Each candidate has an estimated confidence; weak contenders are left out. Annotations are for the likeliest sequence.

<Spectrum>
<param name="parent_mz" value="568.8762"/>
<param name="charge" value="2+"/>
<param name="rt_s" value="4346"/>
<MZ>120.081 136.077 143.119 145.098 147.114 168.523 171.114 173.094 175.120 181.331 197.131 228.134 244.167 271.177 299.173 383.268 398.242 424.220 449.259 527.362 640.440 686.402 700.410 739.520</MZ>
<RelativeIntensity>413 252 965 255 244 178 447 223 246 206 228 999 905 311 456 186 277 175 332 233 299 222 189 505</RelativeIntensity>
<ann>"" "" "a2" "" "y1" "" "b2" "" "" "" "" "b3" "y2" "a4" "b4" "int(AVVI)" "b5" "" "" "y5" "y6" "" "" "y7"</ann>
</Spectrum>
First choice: GLGAVVIGIIPK (99%)
Mods: none
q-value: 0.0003
Source protein: Succinate/fumarate mitochondrial transporter (SFC1, P33303)
Protein positions: 74-85
Protein's organism: Saccharomyces cerevisiae
Observed mass: 1135.738 Da
Residues whose order the peaks leave open: G1-L2, G8-I10

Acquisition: Sample origin: Saccharomyces cerevisiae. The digesting enzyme was trypsin. MS2 fragmentation method: HCD.